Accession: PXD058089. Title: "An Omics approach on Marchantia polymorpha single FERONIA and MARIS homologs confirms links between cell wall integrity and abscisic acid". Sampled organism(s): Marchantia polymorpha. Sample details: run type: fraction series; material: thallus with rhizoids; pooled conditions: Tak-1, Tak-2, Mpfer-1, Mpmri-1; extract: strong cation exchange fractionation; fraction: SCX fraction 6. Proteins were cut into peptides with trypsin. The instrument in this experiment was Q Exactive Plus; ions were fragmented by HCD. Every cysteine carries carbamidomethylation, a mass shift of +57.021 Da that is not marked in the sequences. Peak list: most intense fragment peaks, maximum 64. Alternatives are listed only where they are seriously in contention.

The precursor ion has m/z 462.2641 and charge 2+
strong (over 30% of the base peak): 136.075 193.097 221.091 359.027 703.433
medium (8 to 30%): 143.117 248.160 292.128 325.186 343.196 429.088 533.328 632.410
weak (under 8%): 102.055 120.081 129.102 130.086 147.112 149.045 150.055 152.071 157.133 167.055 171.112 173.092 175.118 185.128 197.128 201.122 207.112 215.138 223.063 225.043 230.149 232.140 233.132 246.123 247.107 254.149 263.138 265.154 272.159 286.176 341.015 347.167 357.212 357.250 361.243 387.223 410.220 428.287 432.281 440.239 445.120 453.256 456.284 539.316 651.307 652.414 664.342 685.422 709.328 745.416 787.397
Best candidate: GYAVTAITK
Assignment confidence: near certain
Elemental formula: C42H70N10O13
Bond coverage: 7 of 8
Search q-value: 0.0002
From protein: Clathrin/coatomer adaptor adaptin-like N-terminal domain-containing protein (Mp_4g10170, A0AAF6B8C6)
Protein positions: 529-537
Species: Marchantia polymorpha
Precursor neutral mass: 922.514 Da
Assignments:
  147.112 y1
  248.160 y2
  361.243 y3
  432.281 y4
  533.328 y5
  703.433 y7
  221.091 b2
  292.128 b3
  129.102 y1-H2O
  130.086 y1-NH3
  230.149 y2-H2O
  685.422 y7-H2O
  193.097 a2
  453.256 prec-H2O 2+
  143.117 int(AV-CO)
  157.133 int(AI-CO)
  171.112 int(AV)
  173.092 int(TA)
  185.128 int(AI)
  197.128 int(IT-H2O)
  201.122 int(VT)
  215.138 int(IT)
  254.149 int(AVT-H2O)
  272.159 int(AVT)
  286.176 int(TAI)
  343.196 int(AVTA)
  387.223 int(TAIT)
  136.075 immonium Y